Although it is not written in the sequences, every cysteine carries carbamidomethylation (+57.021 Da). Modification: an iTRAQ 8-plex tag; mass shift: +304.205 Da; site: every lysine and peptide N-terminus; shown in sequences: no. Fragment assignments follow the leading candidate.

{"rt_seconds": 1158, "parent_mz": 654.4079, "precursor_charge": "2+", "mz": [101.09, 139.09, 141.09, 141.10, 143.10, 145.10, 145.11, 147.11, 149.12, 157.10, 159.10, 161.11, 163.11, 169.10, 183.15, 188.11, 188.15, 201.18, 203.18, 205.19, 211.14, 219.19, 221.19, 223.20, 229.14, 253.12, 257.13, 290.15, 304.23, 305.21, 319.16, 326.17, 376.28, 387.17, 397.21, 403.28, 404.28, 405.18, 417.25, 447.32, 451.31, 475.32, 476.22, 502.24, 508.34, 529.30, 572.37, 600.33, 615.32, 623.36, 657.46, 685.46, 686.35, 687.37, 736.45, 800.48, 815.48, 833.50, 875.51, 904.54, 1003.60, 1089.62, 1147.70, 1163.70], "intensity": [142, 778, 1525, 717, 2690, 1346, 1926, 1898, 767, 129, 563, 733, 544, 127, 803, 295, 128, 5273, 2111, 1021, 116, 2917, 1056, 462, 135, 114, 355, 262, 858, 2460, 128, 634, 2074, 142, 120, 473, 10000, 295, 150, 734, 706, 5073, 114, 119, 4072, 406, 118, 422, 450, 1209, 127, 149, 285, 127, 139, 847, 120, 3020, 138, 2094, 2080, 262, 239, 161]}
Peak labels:
451.31: y1
508.34: y2
623.36: y3
736.45: y4
833.50: y5
417.25: y5++
904.54: y6
404.28: b1
475.32: b2
572.37: b3
685.46: b4
800.48: b5
815.48: y5-H2O
376.28: a1
447.32: a2
657.46: a4
141.10: AP-CO internal
169.10: AP internal
183.15: PI-CO internal
211.14: PI internal
326.17: PID internal
305.21: cleaved tag
Best match: VAPIDGK
Match confidence: high, 99%
Mods: only the fixed ones
Formula: C45[13C]14H102N14[15N]2O16
Calculated monoisotopic mass: 1306.8070 Da
Precursor mass error: -4.4 ppm
Explained intensity: 51%
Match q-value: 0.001
Measured neutral mass: 1306.801 Da

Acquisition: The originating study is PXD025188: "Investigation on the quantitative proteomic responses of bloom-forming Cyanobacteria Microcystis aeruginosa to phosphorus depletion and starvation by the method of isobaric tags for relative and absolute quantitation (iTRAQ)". The sample was sourced from Microcystis aeruginosa. enzyme=trypsin. Recorded with HCD fragmentation (instrument: Q Exactive HF).